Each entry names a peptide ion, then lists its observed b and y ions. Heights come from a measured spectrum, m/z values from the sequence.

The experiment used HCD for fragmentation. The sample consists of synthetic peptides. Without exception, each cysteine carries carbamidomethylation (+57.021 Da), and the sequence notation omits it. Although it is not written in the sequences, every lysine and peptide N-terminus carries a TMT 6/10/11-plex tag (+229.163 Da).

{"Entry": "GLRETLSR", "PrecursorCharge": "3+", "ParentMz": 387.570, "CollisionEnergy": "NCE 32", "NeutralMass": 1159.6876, "mzs": [175.119, 188.121, 238.645, 262.151, 278.692, 287.192, 343.213, 375.235, 381.217, 393.737, 400.276, 437.759, 450.279, 476.283, 493.795, 605.325, 786.467], "intensities": [1000, 40, 40, 750, 570, 540, 180, 790, 70, 430, 720, 80, 300, 860, 610, 510, 20], "assignment": ["y1", "y3^2", "y4^2", "y2", "b3^2", "b1", "b4^2", "y3", "y6^2", "b5^2", "b2", "y7^2", "b6^2", "y4", "b7^2", "y5", "b5"]}

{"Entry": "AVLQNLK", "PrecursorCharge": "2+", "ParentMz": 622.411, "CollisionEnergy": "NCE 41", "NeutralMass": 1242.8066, "mzs": [301.207, 376.276, 400.276, 489.360, 513.360, 603.403, 641.418, 731.461, 755.461, 844.545, 868.545, 943.614], "intensities": [1000, 570, 930, 310, 510, 380, 390, 300, 390, 360, 150, 190], "assignment": ["b1", "y1", "b2", "y2", "b3", "y3", "b4", "y4", "b5", "y5", "b6", "y6"]}

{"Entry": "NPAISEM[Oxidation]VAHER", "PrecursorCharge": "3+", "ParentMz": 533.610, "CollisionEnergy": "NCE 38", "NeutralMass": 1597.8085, "mzs": [175.119, 221.114, 256.632, 304.162, 306.167, 344.213, 379.684, 441.220, 444.206, 487.722, 512.303, 544.264, 611.326, 625.387, 628.309, 712.419, 758.361, 841.462, 887.404, 974.436, 988.497, 1087.520], "intensities": [200, 90, 70, 130, 50, 1000, 80, 290, 20, 50, 990, 10, 320, 440, 10, 140, 90, 160, 30, 80, 40, 20], "assignment": ["y1", "y3^2", "y4^2", "y2", "y5^2", "b1", "y6^2", "y3", "y7^2", "y8^2", "b3", "y9^2", "y5", "b4", "y11^2", "b5", "y6", "b6", "y7", "y8", "b7", "y9"]}

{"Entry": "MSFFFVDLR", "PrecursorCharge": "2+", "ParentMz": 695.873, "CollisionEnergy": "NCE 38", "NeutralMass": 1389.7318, "mzs": [175.119, 288.203, 361.211, 403.230, 448.243, 595.311, 649.367, 742.380, 796.435, 889.448, 943.504, 988.516, 1030.536, 1103.543], "intensities": [180, 1000, 90, 10, 80, 130, 10, 170, 20, 130, 10, 40, 50, 230], "assignment": ["y1", "y2", "b1", "y3", "b2", "b3", "y5", "b4", "y6", "b5", "y7", "b6", "y8", "b7"]}

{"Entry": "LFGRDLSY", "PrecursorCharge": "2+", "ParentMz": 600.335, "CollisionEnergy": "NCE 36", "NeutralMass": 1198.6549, "mzs": [182.081, 269.113, 343.254, 352.226, 409.740, 466.282, 490.323, 509.798, 547.344, 710.347, 857.415], "intensities": [468, 468, 532, 170, 1000, 170, 362, 340, 234, 149, 724], "assignment": ["y1", "y2", "b1", "b4^2", "b5^2", "b6^2", "b2", "b7^2", "b3", "y6", "y7"]}

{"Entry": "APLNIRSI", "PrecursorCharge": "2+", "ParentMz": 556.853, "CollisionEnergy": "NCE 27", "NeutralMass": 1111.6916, "mzs": [219.134, 301.207, 375.235, 406.753, 447.790, 491.306, 511.344, 602.362, 625.387, 738.471, 812.499], "intensities": [180, 960, 60, 70, 950, 240, 110, 60, 290, 130, 1000], "assignment": ["y2", "b1", "y3", "y7^2", "b6^2", "b7^2", "b3", "y5", "b4", "b5", "y7"]}

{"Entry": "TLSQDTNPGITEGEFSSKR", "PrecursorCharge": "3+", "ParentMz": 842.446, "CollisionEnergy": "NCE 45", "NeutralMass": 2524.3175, "mzs": [175.119, 331.218, 444.302, 520.290, 531.334, 659.393, 774.419, 853.509, 875.467, 876.460, 989.510, 1039.573, 1143.584, 1168.616, 1269.664, 1382.748], "intensities": [680, 1000, 800, 60, 500, 250, 960, 120, 270, 140, 330, 240, 80, 90, 110, 70], "assignment": ["y1", "b1", "b2", "y7^2", "b3", "b4", "b5", "y5", "b6", "y14^2", "b7", "y7", "b9", "y8", "y9", "y10"]}

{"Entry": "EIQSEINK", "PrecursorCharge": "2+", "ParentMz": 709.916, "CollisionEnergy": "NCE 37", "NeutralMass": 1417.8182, "mzs": [359.213, 376.276, 472.297, 490.319, 600.355, 603.403, 687.387, 732.445, 816.430, 819.477, 929.514, 947.536, 1043.557, 1060.620], "intensities": [1000, 360, 480, 450, 430, 330, 250, 170, 590, 460, 320, 310, 180, 320], "assignment": ["b1", "y1", "b2", "y2", "b3", "y3", "b4", "y4", "b5", "y5", "b6", "y6", "b7", "y7"]}

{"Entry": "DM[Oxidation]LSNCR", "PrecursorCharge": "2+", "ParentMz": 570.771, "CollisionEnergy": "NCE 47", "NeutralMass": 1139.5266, "mzs": [175.119, 335.150, 345.197, 449.193, 492.233, 536.225, 605.317, 649.309, 692.349], "intensities": [800, 190, 1000, 300, 170, 260, 30, 190, 20], "assignment": ["y1", "y2", "b1", "y3", "b2", "y4", "b3", "y5", "b4"]}

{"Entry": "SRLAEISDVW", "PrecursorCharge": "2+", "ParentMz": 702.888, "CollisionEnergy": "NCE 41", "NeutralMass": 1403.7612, "mzs": [205.097, 304.166, 393.737, 450.279, 473.303, 493.795, 551.309, 657.424, 786.467, 899.551, 986.583, 1101.610], "intensities": [190, 40, 250, 50, 50, 110, 1000, 50, 200, 30, 40, 600], "assignment": ["y1", "y2", "b5^2", "b6^2", "b2", "b7^2", "b8^2", "b4", "b5", "b6", "b7", "b8"]}

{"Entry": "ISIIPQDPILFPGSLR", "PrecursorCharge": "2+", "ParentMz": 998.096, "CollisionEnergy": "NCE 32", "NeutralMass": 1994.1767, "mzs": [175.119, 343.254, 430.286, 529.309, 543.370, 656.454, 670.372, 676.378, 789.462, 881.566, 996.593, 999.599, 1114.625, 1206.729, 1242.684, 1319.814, 1339.737, 1452.821, 1466.882, 1565.905, 1652.937], "intensities": [50, 230, 210, 120, 530, 920, 30, 60, 30, 30, 460, 1000, 30, 20, 20, 30, 650, 100, 40, 30, 110], "assignment": ["y1", "b1", "b2", "y5", "b3", "b4", "y12^2", "y6", "y7", "b6", "b7", "y9", "y10", "b9", "y11", "b10", "y12", "y13", "b11", "y14", "y15"]}